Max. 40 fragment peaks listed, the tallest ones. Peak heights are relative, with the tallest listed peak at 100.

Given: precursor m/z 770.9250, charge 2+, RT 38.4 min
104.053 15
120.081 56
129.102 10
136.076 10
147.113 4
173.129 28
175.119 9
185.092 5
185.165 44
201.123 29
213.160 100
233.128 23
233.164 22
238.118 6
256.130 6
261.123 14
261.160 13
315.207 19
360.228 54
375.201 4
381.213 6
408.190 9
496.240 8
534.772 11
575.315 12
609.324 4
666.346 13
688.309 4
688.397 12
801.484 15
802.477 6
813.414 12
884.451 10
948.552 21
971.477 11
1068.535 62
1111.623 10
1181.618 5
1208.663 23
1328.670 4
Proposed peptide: VLFLPSAFGLDSFK (prob. 0.99)
Theoretical neutral mass: 1539.8337 Da | Explained intensity: 63% | Cleavages seen: 11 of 13 | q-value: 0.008 | Source protein: Tyrosyl-DNA phosphodiesterase 1 (TDP1, Q9NUW8) | Protein positions: 541-554 | Cleavage: one end was not made by the enzyme | Order not shown by the fragments: V1-L2, S12-F13
Peak identities:
120.081  imm F
129.102  y1-H2O
147.113  y1
185.092  int PS
185.165  a2
213.160  b2
233.164  int LF-CO
238.118  int PSA-H2O
256.130  int PSA
261.160  int LF
360.228  b3
381.213  y3
496.240  y4
534.772  y10^2
609.324  y5
666.346  y6
813.414  y7
884.451  y8
971.477  y9
1068.535  y10
1181.618  y11

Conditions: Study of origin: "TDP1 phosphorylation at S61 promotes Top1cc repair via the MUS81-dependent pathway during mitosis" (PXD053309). Sample: Homo sapiens. Proteolysis was carried out with trypsin. MS instrument: Q Exactive | fragmentation: HCD.